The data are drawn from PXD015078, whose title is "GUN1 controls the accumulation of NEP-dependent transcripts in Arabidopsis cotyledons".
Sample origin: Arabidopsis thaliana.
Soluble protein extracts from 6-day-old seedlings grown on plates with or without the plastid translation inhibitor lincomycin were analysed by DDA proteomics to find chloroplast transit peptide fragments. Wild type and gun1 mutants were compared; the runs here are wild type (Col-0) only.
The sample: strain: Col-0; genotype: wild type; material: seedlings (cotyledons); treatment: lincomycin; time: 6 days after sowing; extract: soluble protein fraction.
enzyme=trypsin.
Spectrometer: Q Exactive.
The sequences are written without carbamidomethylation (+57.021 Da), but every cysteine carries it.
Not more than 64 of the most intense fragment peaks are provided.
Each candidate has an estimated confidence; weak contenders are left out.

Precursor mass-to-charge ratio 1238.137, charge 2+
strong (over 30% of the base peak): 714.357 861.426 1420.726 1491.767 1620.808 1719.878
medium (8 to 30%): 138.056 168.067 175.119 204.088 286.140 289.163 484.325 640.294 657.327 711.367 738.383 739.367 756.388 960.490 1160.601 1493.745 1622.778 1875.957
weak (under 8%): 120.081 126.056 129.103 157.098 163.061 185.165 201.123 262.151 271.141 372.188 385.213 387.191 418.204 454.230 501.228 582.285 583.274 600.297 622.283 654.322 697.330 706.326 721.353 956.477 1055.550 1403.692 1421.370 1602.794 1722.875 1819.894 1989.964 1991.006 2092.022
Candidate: GVEVTNGVVEAPYSIVFPQAENR
Match confidence: 99%
PTMs: none; Calculated monoisotopic mass: 2474.2442 Da; Bond coverage: 16 of 22; Neutral mass: 2474.259 Da
Interpreted peaks:
m/z 175.12: y_1 +R
m/z 289.16: y_2 +N
m/z 418.20: y_3 +E
m/z 714.36: y_6 +PQA
m/z 861.43: y_7 +F
m/z 960.49: y_8 +V
m/z 1160.60: y_10 +SI
m/z 1420.73: y_12 +PY
m/z 1491.77: y_13 +A
m/z 1620.81: y_14 +E
m/z 1719.88: y_15 +V
m/z 1875.96: y_17 +GV
m/z 157.10: b_2 +GV
m/z 286.14: b_3 +E
m/z 385.21: b_4 +V
m/z 600.30: b_6 +TN
m/z 657.33: b_7 +G
m/z 756.39: b_8 +V
m/z 1055.55: b_11 +VEA
m/z 697.33: y_6-NH3
m/z 1403.69: y_12-NH3
m/z 1602.79: y_14-H2O
m/z 582.29: b_6-H2O
m/z 583.27: b_6-NH3
m/z 640.29: b_7-NH3
m/z 738.38: b_8-H2O
m/z 739.37: b_8-NH3
m/z 129.10: a_2
m/z 201.12: VT internal
m/z 271.14: NGV internal
m/z 372.19: VTNG internal
m/z 120.08: imm. F